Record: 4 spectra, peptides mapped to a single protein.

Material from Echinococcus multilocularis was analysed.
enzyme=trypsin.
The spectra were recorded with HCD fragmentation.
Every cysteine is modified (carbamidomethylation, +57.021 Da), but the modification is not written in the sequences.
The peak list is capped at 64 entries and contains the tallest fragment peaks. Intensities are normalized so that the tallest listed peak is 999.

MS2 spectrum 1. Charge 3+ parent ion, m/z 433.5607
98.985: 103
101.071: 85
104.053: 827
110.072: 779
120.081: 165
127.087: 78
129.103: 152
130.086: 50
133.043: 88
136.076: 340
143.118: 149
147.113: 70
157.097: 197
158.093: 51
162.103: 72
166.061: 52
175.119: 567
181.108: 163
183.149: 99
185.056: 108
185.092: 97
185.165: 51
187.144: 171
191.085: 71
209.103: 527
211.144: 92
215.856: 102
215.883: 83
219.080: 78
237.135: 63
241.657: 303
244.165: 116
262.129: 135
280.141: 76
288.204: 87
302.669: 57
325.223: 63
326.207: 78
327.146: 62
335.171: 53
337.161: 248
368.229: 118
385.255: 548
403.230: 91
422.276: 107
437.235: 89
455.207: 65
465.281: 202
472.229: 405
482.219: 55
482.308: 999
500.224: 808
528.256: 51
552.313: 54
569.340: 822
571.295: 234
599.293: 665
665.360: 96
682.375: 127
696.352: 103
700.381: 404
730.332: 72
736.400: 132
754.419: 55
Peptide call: HAAGYVMSPPLR (very strong, 99%)
Peak assignments: immonium M = 104.053, immonium H = 110.072, immonium Y = 136.076, internal SP-CO = 157.097, y1-NH3 = 158.093, y1 = 175.119, a2 = 181.108, internal PL-CO = 183.149, internal SP = 185.092, internal MS-CO = 191.085, b2 = 209.103, internal PL = 211.144, internal MS = 219.080, y4²⁺ = 241.657, b3-H2O = 262.129, b3 = 280.141, y2 = 288.204, b4 = 337.161, y3-NH3 = 368.229, y3 = 385.255, y4-NH3 = 465.281, a5 = 472.229, b5-H2O = 482.219, y4 = 482.308, b5 = 500.224, y5-NH3 = 552.313, y5 = 569.340, a6 = 571.295, b6 = 599.293, y6-H2O = 682.375, y6 = 700.381, b7 = 730.332

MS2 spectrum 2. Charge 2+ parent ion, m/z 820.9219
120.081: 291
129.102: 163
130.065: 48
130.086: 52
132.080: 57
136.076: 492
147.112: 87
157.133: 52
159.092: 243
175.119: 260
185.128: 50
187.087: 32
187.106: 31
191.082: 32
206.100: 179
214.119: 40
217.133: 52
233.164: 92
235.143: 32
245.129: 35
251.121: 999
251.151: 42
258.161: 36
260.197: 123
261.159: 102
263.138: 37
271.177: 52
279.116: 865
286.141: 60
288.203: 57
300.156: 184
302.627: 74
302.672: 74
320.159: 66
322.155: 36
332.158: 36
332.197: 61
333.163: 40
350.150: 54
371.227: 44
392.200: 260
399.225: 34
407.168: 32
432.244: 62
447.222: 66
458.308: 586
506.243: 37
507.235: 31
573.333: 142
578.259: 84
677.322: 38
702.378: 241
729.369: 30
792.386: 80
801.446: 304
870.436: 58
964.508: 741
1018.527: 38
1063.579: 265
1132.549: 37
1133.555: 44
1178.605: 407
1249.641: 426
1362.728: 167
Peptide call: MFLADVYVEDGIIR (very strong, 99%)
Peak assignments: immonium F = 120.081, immonium Y = 136.076, internal LA-CO = 157.133, y1 = 175.119, internal LA = 185.128, internal FL-CO = 233.164, internal VY-CO = 235.143, a2 = 251.121, internal FL = 261.159, internal VY = 263.138, y2-NH3 = 271.177, b2 = 279.116, internal ADV = 286.141, y2 = 288.203, internal LAD = 300.156, internal FLA = 332.197, b3 = 392.200, internal LADV = 399.225, internal FLAD = 447.222, y4 = 458.308, y5 = 573.333, b5 = 578.259, y6 = 702.378, y7 = 801.446, y8 = 964.508, y9 = 1063.579, y10 = 1178.605, y11 = 1249.641, y12 = 1362.728

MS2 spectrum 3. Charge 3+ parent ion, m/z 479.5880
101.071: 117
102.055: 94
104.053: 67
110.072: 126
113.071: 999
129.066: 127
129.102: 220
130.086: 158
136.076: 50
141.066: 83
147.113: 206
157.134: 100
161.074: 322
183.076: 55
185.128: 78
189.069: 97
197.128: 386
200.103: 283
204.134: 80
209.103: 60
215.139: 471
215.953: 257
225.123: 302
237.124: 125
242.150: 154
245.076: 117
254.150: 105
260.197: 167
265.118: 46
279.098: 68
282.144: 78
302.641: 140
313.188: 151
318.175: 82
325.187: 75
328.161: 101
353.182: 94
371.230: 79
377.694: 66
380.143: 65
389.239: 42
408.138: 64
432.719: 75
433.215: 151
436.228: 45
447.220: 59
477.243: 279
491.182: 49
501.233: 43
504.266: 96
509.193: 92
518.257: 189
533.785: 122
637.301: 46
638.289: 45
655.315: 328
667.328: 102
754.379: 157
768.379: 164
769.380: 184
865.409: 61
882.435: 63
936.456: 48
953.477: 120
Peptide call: ELGAIAQVHAENGK (very strong, 99%)
Peak assignments: immonium Q = 101.071, a1 = 102.055, immonium H = 110.072, internal GA = 129.066, y1-H2O = 129.102, y1-NH3 = 130.086, y1 = 147.113, internal AI-CO = 157.134, internal AI = 185.128, internal AQ = 200.103, y2 = 204.134, internal HA = 209.103, a2 = 215.139, b2-H2O = 225.123, internal LGA = 242.150, b3-H2O = 282.144, internal IAQ = 313.188, y3 = 318.175, y6²⁺ = 328.161, b4-H2O = 353.182, y7²⁺ = 377.694, y8-H2O²⁺ = 432.719, y8-NH3²⁺ = 433.215, internal AQVH = 436.228, y4 = 447.220, y9²⁺ = 477.243, y5-NH3 = 501.233, y5 = 518.257, y10²⁺ = 533.785, y6-H2O = 637.301, y6-NH3 = 638.289, y6 = 655.315, y7 = 754.379, y8-NH3 = 865.409, y8 = 882.435, y9-NH3 = 936.456, y9 = 953.477
Likely interfering peptide: GMTYDEIK, charge 2, m/z 478.72; its peaks: b2 = 189.069, y2 = 260.197, y3 = 389.239, y4 = 504.266, y5 = 667.328, y6 = 768.379

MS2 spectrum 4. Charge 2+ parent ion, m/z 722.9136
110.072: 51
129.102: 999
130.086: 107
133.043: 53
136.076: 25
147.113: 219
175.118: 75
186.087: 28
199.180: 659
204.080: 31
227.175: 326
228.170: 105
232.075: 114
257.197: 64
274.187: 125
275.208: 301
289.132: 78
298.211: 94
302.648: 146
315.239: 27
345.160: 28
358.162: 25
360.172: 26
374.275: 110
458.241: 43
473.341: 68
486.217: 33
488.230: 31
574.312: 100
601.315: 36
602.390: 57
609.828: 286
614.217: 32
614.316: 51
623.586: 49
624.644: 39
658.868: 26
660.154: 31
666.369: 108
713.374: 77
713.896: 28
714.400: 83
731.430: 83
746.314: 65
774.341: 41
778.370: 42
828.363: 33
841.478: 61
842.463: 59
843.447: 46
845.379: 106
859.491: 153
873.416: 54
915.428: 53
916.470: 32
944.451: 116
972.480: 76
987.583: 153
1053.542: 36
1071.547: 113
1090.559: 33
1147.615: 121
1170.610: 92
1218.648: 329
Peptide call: LIACKQEEVVKK (very strong, 99%)
Peak assignments: y1-H2O = 129.102, y1-NH3 = 130.086, immonium C(cam) = 133.043, y1 = 147.113, a2 = 199.180, internal AC-CO = 204.080, b2 = 227.175, internal VK = 228.170, internal AC = 232.075, y2-H2O = 257.197, y2 = 275.208, internal CK = 289.132, b3 = 298.211, internal IAC = 345.160, internal EEV = 358.162, internal ACK = 360.172, y3 = 374.275, b4 = 458.241, y4 = 473.341, internal QEEV = 486.217, internal ACKQ = 488.230, y9²⁺ = 574.312, y10-NH3²⁺ = 601.315, y5 = 602.390, y10²⁺ = 609.828, y11²⁺ = 666.369, precursor-H2O²⁺ = 713.896, b6 = 714.400, y6 = 731.430, y7-H2O = 841.478, y7-NH3 = 842.463, b7 = 843.447, y7 = 859.491, b8 = 972.480, y8 = 987.583, b9-H2O = 1053.542, b9 = 1071.547, y9 = 1147.615, b10 = 1170.610, y10 = 1218.648

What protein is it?
dihydropyrimidinase (EmuJ_000953400, A0A068YBB3).

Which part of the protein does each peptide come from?
MFLADVYVEDGIIR (37-50), ELGAIAQVHAENGK (197-210), LIACKQEEVVKK (211-222), HAAGYVMSPPLR (304-315).

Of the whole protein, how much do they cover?
9% of the protein: 52 of 594 residues.